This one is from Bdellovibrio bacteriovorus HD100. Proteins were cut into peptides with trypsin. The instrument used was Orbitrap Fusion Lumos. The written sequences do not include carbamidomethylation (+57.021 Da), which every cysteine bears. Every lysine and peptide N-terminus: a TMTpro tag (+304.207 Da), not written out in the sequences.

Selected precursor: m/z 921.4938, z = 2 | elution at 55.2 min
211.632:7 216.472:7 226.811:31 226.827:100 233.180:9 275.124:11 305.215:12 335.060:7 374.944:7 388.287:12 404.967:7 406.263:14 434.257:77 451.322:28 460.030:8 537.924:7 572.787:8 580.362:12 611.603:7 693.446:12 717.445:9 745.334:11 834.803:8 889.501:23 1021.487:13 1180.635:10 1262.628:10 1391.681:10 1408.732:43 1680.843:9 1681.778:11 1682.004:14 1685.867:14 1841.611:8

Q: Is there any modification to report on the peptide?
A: Nope.

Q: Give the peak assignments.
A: 305.215 [tag ion], 406.263 [a1], 434.257 [b1], 451.322 [y1], 580.362 [y2], 693.446 [y3], 1021.487 [b6], 1180.635 [y7], 1262.628 [b8], 1391.681 [b9], 1408.732 [y9]

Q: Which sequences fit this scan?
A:
1) EPMTEEQLEK - 99%

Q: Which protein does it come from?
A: Uncharacterized protein (Bd0609, Q6MQ72), residues 53 to 62.